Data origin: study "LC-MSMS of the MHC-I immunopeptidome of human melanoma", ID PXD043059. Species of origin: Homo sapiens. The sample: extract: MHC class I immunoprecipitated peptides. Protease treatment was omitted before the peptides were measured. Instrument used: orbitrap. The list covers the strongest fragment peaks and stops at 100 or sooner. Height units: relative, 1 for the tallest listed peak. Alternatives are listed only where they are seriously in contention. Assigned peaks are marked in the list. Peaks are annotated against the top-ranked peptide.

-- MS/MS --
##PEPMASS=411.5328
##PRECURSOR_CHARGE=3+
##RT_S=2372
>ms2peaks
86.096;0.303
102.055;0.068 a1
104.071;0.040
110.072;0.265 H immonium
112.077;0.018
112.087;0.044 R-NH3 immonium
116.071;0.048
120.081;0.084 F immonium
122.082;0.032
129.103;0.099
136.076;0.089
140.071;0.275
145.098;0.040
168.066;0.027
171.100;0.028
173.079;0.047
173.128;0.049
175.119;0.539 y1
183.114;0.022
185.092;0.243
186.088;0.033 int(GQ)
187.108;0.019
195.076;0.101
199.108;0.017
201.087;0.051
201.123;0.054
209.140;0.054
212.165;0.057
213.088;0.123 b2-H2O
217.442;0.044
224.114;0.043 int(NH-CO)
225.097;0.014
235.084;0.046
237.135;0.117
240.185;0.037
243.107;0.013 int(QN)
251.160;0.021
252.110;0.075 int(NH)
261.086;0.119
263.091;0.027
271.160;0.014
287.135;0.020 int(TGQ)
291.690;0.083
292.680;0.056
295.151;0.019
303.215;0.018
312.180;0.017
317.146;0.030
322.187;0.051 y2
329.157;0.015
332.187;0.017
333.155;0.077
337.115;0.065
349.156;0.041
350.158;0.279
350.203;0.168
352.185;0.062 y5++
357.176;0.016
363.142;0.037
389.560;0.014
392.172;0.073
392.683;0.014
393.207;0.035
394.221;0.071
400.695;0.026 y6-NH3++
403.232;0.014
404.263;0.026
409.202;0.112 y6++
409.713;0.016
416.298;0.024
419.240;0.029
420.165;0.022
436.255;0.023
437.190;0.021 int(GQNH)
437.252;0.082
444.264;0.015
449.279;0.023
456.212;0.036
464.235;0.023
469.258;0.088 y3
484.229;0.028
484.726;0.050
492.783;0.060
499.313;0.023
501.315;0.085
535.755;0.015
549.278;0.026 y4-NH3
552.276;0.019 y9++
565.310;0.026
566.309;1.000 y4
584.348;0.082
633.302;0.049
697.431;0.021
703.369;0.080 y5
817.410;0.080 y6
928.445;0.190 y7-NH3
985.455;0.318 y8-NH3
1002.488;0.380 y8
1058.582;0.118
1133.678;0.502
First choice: ETGQNHPFFR - confident, 99%
Mods: none | Elemental formula: C55H77N17O16 | Calculated mass: 1231.5734 Da | Precursor mass error: +2.6 ppm | Bonds covered: 8 of 9 | Measured neutral mass: 1231.577 Da